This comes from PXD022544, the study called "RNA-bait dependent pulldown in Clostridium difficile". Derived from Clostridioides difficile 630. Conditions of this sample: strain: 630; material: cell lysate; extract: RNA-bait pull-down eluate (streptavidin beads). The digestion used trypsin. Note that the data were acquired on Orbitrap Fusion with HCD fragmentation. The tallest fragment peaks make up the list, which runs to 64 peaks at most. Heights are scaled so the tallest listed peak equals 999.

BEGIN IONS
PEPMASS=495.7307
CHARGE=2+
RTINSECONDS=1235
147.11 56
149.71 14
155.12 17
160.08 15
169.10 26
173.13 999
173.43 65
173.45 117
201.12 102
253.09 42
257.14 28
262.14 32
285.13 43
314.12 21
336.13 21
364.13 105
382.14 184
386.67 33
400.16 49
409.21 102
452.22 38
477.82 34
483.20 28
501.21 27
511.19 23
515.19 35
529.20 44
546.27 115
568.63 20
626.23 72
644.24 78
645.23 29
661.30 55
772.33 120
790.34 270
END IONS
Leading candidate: SIEDHFDK
Posterior probability: 99%
Other candidates: none
Share of listed intensity explained: 80% | Precursor neutral mass: 989.447 Da | Order not fixed by the main ion series: none
Fragment assignments: 173.13 [a2] | 790.34 [y6] | 382.14 [internal-EDH] | 772.33 [y6-H2O] | 546.27 [y4] | 364.13 [internal-EDH-H2O] | 409.21 [y3] | 201.12 [b2] | 147.11 [y1] | 661.30 [y5] | 400.16 [internal-DHF] | 529.20 [internal-EDHF] | 285.13 [internal-HF] | 253.09 [internal-DH] | 452.22 [y7++] | 515.19 [internal-DHFD] | 386.67 [y6-H2O++] | 262.14 [y2] | 257.14 [internal-HF-CO]